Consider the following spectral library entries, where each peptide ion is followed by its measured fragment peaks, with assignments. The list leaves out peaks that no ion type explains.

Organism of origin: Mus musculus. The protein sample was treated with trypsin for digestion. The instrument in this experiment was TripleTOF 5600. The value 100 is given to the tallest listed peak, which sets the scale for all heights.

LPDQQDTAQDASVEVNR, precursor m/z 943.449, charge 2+
175.1183 / 10 = y1
211.1410 / 14 = b2
244.0924 / 13 = internal DQ
272.1328 / 13 = y2-NH3
289.1612 / 14 = y2
341.1437 / 31 = internal PDQ
388.2322 / 37 = y3
426.2358 / 9 = a4
454.2261 / 17 = b4
517.2751 / 37 = y4
582.2809 / 16 = b5
616.3346 / 23 = y5
697.3171 / 25 = b6
703.3698 / 39 = y6
774.4063 / 100 = y7
869.4171 / 12 = b8
877.8895 / 9 = y16-H2O²⁺
886.9025 / 21 = y16²⁺
889.4530 / 27 = y8
934.4489 / 11 = parent-H2O²⁺
934.9299 / 10 = parent-NH3²⁺
999.4810 / 14 = y9-H2O
1000.4622 / 16 = y9-NH3
1017.4823 / 48 = y9
1088.5215 / 42 = y10
1112.4825 / 16 = b10
1171.5735 / 10 = y11-H2O
1189.5800 / 34 = y11
1304.6051 / 36 = y12
1414.6517 / 18 = y13-H2O
1432.6899 / 16 = y13
Posterior probability: 99%

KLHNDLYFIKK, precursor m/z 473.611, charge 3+
110.0720 / 47 = Imm-H
120.0811 / 76 = Imm-F
129.1026 / 100 = y1-H2O
130.0863 / 15 = y1-NH3
136.0752 / 52 = Imm-Y
147.1124 / 12 = y1
242.1853 / 15 = b2
258.1800 / 8 = y2-NH3
275.2073 / 31 = y2
296.1474 / 18 = b5-NH3²⁺
361.2353 / 10 = b3-H2O
362.2186 / 10 = b3-NH3
367.1351 / 35 = internal HND
379.2489 / 7 = b3
388.2878 / 11 = y3
480.2200 / 22 = internal LHND
535.3643 / 18 = y4
591.2886 / 14 = b5-NH3
608.3210 / 7 = b5
698.4151 / 9 = y5
Posterior probability: 99%

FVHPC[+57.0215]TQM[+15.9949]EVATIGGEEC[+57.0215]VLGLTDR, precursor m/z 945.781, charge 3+
175.1176 / 31 = y1
260.1043 / 23 = internal C[+57.0215]V
366.1984 / 28 = b3-H2O
374.1710 / 19 = y3-NH3
384.2043 / 57 = b3
391.1869 / 29 = y3
561.3043 / 61 = y5
641.2761 / 31 = b5
852.3762 / 23 = b7-H2O
870.3918 / 77 = b7
933.4818 / 38 = y8
1044.5040 / 17 = y9-H2O
1062.5200 / 34 = y9
1146.4500 / 38 = b9
1191.5887 / 19 = y10
1248.5676 / 38 = y11
1305.6062 / 100 = y12
1316.5736 / 23 = b11
1399.6118 / 33 = b12-H2O
1418.6868 / 27 = y13
Posterior probability: 99%